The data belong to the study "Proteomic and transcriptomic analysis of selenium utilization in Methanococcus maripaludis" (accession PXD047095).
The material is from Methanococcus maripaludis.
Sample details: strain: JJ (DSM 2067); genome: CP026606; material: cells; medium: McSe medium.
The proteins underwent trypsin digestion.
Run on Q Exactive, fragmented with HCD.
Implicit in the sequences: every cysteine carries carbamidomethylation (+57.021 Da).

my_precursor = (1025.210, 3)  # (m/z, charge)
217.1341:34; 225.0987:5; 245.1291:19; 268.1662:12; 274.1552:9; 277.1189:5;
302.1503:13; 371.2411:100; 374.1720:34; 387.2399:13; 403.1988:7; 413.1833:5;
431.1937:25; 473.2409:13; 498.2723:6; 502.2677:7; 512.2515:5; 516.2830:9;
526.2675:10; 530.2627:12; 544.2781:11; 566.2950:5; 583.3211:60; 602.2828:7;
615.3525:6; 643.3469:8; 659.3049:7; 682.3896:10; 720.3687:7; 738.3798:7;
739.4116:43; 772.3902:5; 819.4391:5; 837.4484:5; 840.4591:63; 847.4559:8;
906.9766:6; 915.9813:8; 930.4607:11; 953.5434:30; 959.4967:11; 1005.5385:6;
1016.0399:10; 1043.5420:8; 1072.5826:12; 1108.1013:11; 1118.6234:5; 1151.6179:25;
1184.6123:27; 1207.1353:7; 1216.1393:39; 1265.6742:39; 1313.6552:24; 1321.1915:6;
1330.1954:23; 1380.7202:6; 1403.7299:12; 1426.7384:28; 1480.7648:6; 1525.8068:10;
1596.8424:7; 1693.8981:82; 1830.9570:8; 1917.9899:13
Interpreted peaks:
217.1341: int PF-CO
225.0987: int SH
245.1291: int PF
268.1662: b3
277.1189: int FE
302.1503: int GPF
371.2411: y3
374.1720: int PFE
431.1937: int GPFE
473.2409: int PFEV
516.2830: a5
526.2675: b5-H2O
544.2781: b5
566.2950: y5-NH3
583.3211: y5
602.2828: int PFEVE
615.3525: a6
643.3469: b6
682.3896: y6
739.4116: y7
772.3902: b7
840.4591: y8
847.4559: y16++
906.9766: y17-H2O++
915.9813: y17++
930.4607: b9
953.5434: y9
959.4967: y18++
1016.0399: y19++
1043.5420: b10
1072.5826: y20++
1108.1013: y21++
1151.6179: y22++
1184.6123: y11
1207.1353: y23-H2O++
1216.1393: y23++
1265.6742: y24++
1313.6552: y12
1321.1915: y25-H2O++
1330.1954: y25++
1380.7202: b13
1403.7299: y26++
1426.7384: y13
1480.7648: y28++
1525.8068: y14
1596.8424: y15
1693.8981: y16
1830.9570: y17
1917.9899: y18
Matches: {"IGPFEVESALISHPAVLECAITGVPDPVR": 0.99}
PTMs: only the fixed ones
Monoisotopic mass: 3072.5954 Da
Intensity explained: 90%
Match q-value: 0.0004
Observed mass: 3072.608 Da
Order not shown by the fragments: G2-P3, C19-A20, P25-D26, P27-R29